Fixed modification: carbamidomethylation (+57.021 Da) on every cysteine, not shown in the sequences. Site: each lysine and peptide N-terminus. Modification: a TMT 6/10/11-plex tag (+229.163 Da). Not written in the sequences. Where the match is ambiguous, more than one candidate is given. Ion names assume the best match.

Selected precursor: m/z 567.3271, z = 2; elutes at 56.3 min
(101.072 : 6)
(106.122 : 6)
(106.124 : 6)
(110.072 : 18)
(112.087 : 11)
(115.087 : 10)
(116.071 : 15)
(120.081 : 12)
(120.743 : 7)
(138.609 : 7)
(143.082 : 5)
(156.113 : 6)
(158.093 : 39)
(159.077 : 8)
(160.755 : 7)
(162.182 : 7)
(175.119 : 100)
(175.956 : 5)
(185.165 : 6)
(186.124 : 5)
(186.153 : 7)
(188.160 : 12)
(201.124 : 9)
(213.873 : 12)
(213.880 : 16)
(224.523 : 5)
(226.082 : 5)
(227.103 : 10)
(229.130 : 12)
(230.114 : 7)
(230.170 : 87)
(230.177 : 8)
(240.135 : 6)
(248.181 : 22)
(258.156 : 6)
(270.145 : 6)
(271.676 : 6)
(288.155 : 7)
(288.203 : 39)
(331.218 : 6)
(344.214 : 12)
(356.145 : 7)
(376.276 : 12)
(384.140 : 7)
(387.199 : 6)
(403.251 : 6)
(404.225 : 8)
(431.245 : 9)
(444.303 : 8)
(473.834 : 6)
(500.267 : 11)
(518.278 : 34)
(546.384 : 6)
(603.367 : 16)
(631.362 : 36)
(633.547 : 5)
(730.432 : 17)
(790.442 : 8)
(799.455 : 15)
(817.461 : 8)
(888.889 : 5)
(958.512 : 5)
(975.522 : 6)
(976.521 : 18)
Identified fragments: {"175.119": "y1", "404.225": "y4", "790.442": "y8", "344.214": "b1", "431.245": "b2", "518.278": "b3", "631.362": "b4", "730.432": "b5", "817.461": "b6", "158.093": "y1-NH3", "229.130": "y2-NH3", "387.199": "y4-NH3", "500.267": "b3-H2O", "799.455": "b6-H2O", "403.251": "a2", "603.367": "a4", "230.114": "int. SAA", "270.145": "int. SSI-H2O", "288.155": "int. SSI", "112.087": "imm R-NH3", "230.170": "intact tag"}
ID: NSSIVSAAR, 99%
Mods: only the fixed ones
Mass error: -0.6 ppm
Explained intensity: 54%
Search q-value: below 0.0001
Measured neutral mass: 1132.640 Da

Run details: The biological source of the sample is Drosophila melanogaster. iPOND (isolation of proteins on nascent DNA) coupled to TMT quantitative proteomics was used to identify replication fork-associated proteins in post-MZT Drosophila embryos and cultured S2 cells. EdU pulse-labelled samples were compared with thymidine chase controls across biological replicates multiplexed in one TMT experiment per system. Enzymatic digestion was performed using trypsin. The fragmentation method was HCD.